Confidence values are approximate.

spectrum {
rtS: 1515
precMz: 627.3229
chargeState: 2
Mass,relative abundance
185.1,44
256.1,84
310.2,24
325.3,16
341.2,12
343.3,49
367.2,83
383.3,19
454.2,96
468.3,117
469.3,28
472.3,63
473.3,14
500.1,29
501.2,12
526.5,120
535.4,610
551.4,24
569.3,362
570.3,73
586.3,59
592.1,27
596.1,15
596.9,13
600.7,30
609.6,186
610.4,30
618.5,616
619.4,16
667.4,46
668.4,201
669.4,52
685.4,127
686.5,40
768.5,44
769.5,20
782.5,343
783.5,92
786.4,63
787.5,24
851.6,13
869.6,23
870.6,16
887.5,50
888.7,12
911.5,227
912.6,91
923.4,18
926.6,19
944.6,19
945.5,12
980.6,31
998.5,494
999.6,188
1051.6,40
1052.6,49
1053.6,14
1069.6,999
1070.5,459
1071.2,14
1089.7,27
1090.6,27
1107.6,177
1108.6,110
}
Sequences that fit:
1. AIASENVTTGYK - secure, 99%
Molecular formula: C54H88N14O20 | Calculated monoisotopic mass: 1252.6299 Da | Share of listed intensity explained: 92% | Backbone bonds with an ion: 10 of 11 | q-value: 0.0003 | Order not fixed by the main ion series: A1-I2
Ions assigned: 185.1 (b2) | 256.1 (b3) | 310.2 (y2) | 343.3 (b4) | 367.2 (y3) | 454.2 (b5-H2O) | 468.3 (y4) | 469.3 (y4 13C) | 472.3 (b5) | 473.3 (b5 13C) | 526.5 (y10-H2O^2+) | 535.4 (y10^2+) | 551.4 (y5-H2O) | 569.3 (y5) | 570.3 (y5 13C) | 586.3 (b6) | 618.5 (p-H2O^2+) | 667.4 (b7-H2O) | 668.4 (y6) | 669.4 (y6 13C) | 685.4 (b7) | 686.5 (b7 13C) | 768.5 (b8-H2O) | 782.5 (y7) | 783.5 (y7 13C) | 786.4 (b8) | 787.5 (b8 13C) | 869.6 (b9-H2O) | 887.5 (b9) | 888.7 (b9 13C) | 911.5 (y8) | 912.6 (y8 13C) | 980.6 (y9-H2O) | 998.5 (y9) | 999.6 (y9 13C) | 1051.6 (y10-H2O) | 1052.6 (y10-NH3) | 1053.6 (y10-NH3 13C) | 1069.6 (y10) | 1070.5 (y10 13C) | 1089.7 (b11-H2O) | 1107.6 (b11) | 1108.6 (b11 13C)

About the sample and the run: Recorded for this sample: run type: fraction series; organism: Methanosaeta and Candidatus Velamenicoccus archaeovorus (enrichment culture); material: cells; medium: methanogenic medium with limonene as carbon source; fraction: gel slice 10. Protein cleavage by trypsin. MS instrument: LTQ Orbitrap Velos | fragmentation: CID. The fragment scans are low resolution (about ±0.5 m/z).